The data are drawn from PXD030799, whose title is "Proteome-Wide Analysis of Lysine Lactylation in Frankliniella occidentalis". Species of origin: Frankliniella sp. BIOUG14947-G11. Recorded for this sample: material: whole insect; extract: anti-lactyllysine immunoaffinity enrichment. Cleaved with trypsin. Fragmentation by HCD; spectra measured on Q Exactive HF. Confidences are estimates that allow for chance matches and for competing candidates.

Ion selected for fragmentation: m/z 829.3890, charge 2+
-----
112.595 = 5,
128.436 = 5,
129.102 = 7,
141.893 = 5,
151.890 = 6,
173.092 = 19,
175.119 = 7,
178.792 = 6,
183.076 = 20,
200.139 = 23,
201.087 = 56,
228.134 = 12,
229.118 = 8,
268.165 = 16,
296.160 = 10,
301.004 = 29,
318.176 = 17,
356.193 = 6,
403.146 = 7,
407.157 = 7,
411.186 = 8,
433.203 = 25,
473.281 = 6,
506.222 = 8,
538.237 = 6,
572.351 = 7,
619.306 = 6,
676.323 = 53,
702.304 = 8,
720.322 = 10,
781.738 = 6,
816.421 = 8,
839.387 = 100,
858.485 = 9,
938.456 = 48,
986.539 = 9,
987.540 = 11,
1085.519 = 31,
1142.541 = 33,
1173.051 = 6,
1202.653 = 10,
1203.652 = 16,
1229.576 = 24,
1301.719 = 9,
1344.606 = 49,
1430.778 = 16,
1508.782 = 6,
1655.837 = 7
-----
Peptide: EAIDSGFVYGK[Carboxymethyl]DGNK
Match confidence: 75%
Measured neutral mass: 1656.763 Da
Interpreted peaks: y1-18 = 129.102; a2 = 173.092; b2-18 = 183.076; b2 = 201.087; internal ID = 229.118; b3-18 = 296.160; y3 = 318.176; internal DSGF = 407.157; b4-18 = 411.186; y4 = 433.203; y5 = 619.306; y6 = 676.323; b7-18 = 702.304; b7 = 720.322; y7 = 839.387; y8 = 938.456; y9 = 1085.519; y10 = 1142.541; y11 = 1229.576; y12 = 1344.606